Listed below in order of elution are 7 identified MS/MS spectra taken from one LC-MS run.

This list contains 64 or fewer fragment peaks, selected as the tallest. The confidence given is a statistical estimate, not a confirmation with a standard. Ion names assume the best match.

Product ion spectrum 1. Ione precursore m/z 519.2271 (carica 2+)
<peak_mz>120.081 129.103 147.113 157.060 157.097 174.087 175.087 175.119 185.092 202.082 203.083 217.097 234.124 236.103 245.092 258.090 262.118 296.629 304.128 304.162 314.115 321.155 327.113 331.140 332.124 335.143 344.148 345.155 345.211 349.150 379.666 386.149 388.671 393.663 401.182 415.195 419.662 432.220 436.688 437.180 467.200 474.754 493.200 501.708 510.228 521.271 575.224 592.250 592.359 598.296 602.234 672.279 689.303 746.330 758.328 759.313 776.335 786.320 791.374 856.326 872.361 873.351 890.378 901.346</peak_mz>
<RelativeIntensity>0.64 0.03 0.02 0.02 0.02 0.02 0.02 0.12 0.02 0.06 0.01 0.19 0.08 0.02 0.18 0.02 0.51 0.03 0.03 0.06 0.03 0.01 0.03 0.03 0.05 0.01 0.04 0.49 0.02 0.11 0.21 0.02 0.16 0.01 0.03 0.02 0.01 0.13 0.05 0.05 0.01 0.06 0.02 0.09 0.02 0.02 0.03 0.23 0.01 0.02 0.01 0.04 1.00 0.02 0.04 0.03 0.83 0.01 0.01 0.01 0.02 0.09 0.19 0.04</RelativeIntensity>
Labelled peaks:
ion	m/z
imm(F)	120.081
int(SP-CO)	157.097
int(NS-CO)	174.087
y1	175.119
int(SP)	185.092
int(NS)	202.082
a2	234.124
b2-NH3	245.092
int(PC(+57.02))	258.090
b2	262.118
y4 2+	296.629
y2	304.162
a3	321.155
b3-H2O	331.140
b3-NH3	332.124
y5 2+	345.155
b3	349.150
y6-H2O 2+	379.666
int(PC(+57.02)Q)	386.149
y6 2+	388.671
y3-NH3	415.195
y3	432.220
y7-H2O 2+	436.688
y7-NH3 2+	437.180
y4-NH3	575.224
y4	592.250
y5-NH3	672.279
y5	689.303
y6-H2O	758.328
y6-NH3	759.313
y6	776.335
y7-H2O	872.361
y7-NH3	873.351
y7	890.378
Best match: FNSPC(+57.02)QER
Estimated confidence: very high
Modifications: carbamidomethylation on C5
Precursor neutral mass: 1036.440 Da
Order not fixed by the main ion series: none

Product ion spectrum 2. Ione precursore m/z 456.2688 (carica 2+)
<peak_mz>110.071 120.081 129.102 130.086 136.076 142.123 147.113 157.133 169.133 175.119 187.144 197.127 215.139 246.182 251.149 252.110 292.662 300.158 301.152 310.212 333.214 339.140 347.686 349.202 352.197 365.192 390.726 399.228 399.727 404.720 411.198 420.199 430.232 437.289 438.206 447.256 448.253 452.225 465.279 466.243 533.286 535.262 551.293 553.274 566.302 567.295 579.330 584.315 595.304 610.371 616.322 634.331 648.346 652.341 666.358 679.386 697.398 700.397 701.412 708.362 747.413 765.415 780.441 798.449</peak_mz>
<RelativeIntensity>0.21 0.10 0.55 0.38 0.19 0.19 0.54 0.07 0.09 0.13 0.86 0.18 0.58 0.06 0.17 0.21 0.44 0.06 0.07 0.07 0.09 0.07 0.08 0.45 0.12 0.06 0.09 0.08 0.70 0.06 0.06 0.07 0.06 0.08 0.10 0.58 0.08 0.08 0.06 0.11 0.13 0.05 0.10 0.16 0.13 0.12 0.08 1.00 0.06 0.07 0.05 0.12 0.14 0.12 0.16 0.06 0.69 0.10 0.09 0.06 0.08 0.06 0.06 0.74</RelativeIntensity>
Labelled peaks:
ion	m/z
imm(H)	110.071
y1-H2O	129.102
y1-NH3	130.086
y1	147.113
a2	187.144
b2-H2O	197.127
b2	215.139
y2	246.182
int(IH)	251.149
int(HN)	252.110
y5 2+	292.662
int(NSV)	301.152
b3-H2O	310.212
y3	333.214
int(HNS)	339.140
y6 2+	349.202
int(TIH)	352.197
int(IHN)	365.192
y7-H2O 2+	390.726
y7 2+	399.727
y4-NH3	430.232
a4	437.289
int(HNSV)	438.206
y4	447.256
int(IHNS)	452.225
b4	465.279
int(TIHN)	466.243
y5-H2O	566.302
y5-NH3	567.295
b5	579.330
y5	584.315
b6-H2O	648.346
b6	666.358
y6-H2O	679.386
y6	697.398
b7-H2O	747.413
b7	765.415
y7-H2O	780.441
y7	798.449
Best match: ITIHNSVK
Estimated confidence: very high
Modifications: none
Precursor neutral mass: 910.523 Da
Order not fixed by the main ion series: none

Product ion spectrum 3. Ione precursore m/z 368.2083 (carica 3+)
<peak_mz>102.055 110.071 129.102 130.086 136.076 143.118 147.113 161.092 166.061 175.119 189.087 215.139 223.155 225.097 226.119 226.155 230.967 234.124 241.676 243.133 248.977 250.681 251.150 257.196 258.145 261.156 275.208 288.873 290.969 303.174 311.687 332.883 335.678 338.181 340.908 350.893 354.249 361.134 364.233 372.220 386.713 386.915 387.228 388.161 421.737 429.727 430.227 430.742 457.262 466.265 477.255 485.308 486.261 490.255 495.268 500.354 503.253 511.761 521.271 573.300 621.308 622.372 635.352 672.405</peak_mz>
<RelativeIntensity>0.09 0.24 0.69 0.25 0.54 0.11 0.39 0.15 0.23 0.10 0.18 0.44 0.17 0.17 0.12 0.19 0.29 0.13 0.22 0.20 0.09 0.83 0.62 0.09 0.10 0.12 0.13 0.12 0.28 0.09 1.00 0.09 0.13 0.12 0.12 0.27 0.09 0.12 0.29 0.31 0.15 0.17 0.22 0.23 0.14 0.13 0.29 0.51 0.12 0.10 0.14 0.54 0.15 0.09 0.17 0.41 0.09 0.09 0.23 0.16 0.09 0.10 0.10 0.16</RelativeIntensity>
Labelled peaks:
ion	m/z
imm(E)	102.055
y1-H2O	129.102
y1-NH3	130.086
y1	147.113
a2	215.139
b2	243.133
y4 2+	250.681
y2-H2O	257.196
y2	275.208
int(PKK)	354.249
int(STGD)	361.134
y7 2+	387.228
y8-H2O 2+	421.737
y8 2+	430.742
y9-H2O 2+	486.261
y9 2+	495.268
y4	500.354
y6	672.405
Best match: LESTGDPKKK
Estimated confidence: very high
Modifications: none
Precursor neutral mass: 1101.603 Da
Order not fixed by the main ion series: G5-D6, P7-K8

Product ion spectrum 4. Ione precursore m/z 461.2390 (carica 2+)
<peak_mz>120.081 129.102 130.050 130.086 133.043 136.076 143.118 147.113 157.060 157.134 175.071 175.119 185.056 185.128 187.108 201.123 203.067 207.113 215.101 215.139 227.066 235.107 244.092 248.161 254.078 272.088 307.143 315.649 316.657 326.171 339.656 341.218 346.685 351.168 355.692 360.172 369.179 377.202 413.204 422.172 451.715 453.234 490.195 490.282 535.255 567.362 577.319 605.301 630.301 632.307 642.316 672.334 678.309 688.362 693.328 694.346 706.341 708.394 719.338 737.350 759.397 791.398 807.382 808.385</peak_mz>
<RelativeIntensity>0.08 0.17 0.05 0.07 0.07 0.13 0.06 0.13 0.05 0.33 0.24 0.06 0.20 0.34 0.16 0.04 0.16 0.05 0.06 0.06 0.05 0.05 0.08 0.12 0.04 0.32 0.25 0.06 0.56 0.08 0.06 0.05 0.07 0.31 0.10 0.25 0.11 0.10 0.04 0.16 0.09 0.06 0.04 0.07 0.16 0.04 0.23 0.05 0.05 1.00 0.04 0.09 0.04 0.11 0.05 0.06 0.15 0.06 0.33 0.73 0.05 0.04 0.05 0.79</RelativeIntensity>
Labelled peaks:
ion	m/z
y1-H2O	129.102
y1-NH3	130.086
imm(C(cam))	133.043
y1	147.113
a2	157.134
b2	185.128
y2	248.161
y3-NH3	360.172
y6 2+	369.179
y3	377.202
int(C(+57.02)SLE)	490.195
y4	490.282
y5	577.319
y6-H2O	719.338
y6	737.350
y7	808.385
Best match: IAC(+57.02)SLETK
Estimated confidence: very high
Modifications: carbamidomethylation on C3
Precursor neutral mass: 920.463 Da
Order not fixed by the main ion series: none

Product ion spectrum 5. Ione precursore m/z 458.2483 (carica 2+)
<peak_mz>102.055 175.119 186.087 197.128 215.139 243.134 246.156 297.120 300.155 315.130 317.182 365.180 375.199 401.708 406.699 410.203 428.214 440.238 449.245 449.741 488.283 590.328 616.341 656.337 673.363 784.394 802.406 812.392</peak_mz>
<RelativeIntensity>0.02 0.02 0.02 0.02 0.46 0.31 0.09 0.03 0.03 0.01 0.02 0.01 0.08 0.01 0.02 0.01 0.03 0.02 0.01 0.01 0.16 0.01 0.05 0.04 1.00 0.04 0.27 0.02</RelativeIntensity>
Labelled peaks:
ion	m/z
imm(E)	102.055
y1	175.119
int(GQ)	186.087
a2	215.139
b2	243.134
y2	246.156
int(EGQ-H2O)	297.120
b3	300.155
int(EGQ)	315.130
y3	375.199
y7 2+	401.708
b4-H2O	410.203
b4	428.214
prec-H2O 2+	449.245
y4	488.283
y5	616.341
y6-NH3	656.337
y6	673.363
y7-H2O	784.394
y7	802.406
Best match: LEGQLEAR
Estimated confidence: very high
Modifications: none
Precursor neutral mass: 914.482 Da
Order not fixed by the main ion series: none

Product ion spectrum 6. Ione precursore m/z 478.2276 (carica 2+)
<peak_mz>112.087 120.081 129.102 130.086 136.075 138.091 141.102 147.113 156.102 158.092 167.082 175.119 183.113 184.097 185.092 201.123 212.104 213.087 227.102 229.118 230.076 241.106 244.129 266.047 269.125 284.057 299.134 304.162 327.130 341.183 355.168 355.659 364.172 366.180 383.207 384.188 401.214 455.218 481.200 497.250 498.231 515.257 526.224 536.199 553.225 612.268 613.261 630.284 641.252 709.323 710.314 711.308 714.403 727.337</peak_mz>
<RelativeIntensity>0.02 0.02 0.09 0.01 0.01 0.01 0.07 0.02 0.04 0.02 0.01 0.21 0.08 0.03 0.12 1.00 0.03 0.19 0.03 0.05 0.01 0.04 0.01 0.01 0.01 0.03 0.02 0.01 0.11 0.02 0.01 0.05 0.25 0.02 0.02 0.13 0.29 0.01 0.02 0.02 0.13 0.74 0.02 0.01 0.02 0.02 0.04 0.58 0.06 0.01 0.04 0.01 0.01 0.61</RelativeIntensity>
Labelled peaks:
ion	m/z
imm(R-NH3)	112.087
y1-NH3	158.092
y1	175.119
int(PD-CO)	185.092
a2	201.123
int(NP)	212.104
int(PD)	213.087
int(PE)	227.102
b2	229.118
int(DN)	230.076
y2	304.162
int(PDN)	327.130
y6-H2O 2+	355.168
y6-NH3 2+	355.659
y6 2+	364.172
y3-H2O	383.207
y3-NH3	384.188
y3	401.214
y4-H2O	497.250
y4-NH3	498.231
y4	515.257
int(PDNPE)	553.225
y5-H2O	612.268
y5-NH3	613.261
y5	630.284
y6-H2O	709.323
y6-NH3	710.314
y6	727.337
Best match: DLPDNPER
Estimated confidence: very high
Modifications: none
Precursor neutral mass: 954.441 Da
Order not fixed by the main ion series: D1-L2

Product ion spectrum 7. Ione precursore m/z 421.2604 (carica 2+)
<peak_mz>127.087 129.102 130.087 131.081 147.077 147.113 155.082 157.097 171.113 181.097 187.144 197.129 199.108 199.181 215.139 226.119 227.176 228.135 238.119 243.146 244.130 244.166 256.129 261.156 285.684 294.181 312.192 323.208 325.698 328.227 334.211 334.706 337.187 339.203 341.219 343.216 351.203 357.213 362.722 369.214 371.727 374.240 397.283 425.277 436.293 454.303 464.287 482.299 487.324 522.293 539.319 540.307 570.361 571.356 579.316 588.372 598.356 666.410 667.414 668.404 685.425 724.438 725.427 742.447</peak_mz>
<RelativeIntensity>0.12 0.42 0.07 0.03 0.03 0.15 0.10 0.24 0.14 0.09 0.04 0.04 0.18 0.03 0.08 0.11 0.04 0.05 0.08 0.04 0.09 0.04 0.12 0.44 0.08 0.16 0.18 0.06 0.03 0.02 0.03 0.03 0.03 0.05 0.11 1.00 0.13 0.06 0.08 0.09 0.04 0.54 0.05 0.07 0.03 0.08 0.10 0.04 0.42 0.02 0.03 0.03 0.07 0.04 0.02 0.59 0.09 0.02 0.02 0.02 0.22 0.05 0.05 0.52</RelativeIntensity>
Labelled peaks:
ion	m/z
int(GP-CO)	127.087
a2	129.102
y1-NH3	130.087
y1	147.113
int(GP)	155.082
b2	157.097
int(PT-CO)	171.113
int(PT-H2O)	181.097
int(TI-CO)	187.144
int(TI-H2O)	197.129
int(PT)	199.108
int(IL-CO)	199.181
int(TI)	215.139
int(IL)	227.176
int(LN)	228.135
int(GPT-H2O)	238.119
y2-H2O	243.146
y2-NH3	244.130
y4 2+	244.166
int(GPT)	256.129
y2	261.156
y5-H2O 2+	285.684
int(PTI-H2O)	294.181
int(PTI)	312.192
y6-H2O 2+	334.211
y6-NH3 2+	334.706
b4-H2O	337.187
int(ILN)	341.219
y6 2+	343.216
y3-NH3	357.213
y7-H2O 2+	362.722
int(GPTI)	369.214
y7 2+	371.727
y3	374.240
int(PTIL)	425.277
y4	487.324
int(PTILN)	539.319
y5-H2O	570.361
y5	588.372
y6-H2O	667.414
y6-NH3	668.404
y6	685.425
y7-H2O	724.438
y7-NH3	725.427
y7	742.447
Best match: VGPTILNK
Estimated confidence: very high
Modifications: none
Precursor neutral mass: 840.506 Da
Order not fixed by the main ion series: none

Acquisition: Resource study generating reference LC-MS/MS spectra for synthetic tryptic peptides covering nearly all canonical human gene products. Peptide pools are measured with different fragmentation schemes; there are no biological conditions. Fragmentation used: HCD. Sample: chemically synthesised peptides.